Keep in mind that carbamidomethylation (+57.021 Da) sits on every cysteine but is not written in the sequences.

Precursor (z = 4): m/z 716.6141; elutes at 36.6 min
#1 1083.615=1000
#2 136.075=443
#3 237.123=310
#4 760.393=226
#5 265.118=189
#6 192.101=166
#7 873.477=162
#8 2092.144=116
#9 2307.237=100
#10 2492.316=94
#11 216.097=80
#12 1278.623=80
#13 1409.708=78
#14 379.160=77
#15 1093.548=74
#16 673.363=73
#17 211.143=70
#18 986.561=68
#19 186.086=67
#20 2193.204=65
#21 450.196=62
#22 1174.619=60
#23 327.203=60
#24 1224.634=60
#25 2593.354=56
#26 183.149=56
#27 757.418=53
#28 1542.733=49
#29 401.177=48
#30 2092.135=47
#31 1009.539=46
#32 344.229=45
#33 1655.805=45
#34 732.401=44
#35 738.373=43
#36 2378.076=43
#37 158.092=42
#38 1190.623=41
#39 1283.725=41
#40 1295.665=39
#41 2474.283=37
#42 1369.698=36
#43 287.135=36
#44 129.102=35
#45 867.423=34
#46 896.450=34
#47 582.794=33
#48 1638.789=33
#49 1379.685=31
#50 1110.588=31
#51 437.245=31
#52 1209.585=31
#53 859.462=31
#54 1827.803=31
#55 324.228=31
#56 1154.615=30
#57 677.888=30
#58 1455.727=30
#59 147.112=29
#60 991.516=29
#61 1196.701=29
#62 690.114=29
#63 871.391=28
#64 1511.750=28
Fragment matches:
y1-H2O 129.102
imm. Y 136.075
y1 147.112
a2 237.123
b2 265.118
int. TNA 287.135
b3 379.160
int. TNAN 401.177
b4 450.196
y10 1190.623
b14-H2O 1542.733
b15-H2O 1655.805
Putative peptide: YTNANTPDRLQQASLP[Oxidation]LLSNTNCKK (less likely, 20%); else YTNANTP[Oxidation]DRLQQASLPLLSNTNCKK (less likely, 10%)
Too few site-determining ions to place the modification firmly.
Measured neutral mass: 2862.427 Da

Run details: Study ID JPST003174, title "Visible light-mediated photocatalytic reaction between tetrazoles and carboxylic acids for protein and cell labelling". The proteins had been digested by trypsin. Fragmentation method: HCD.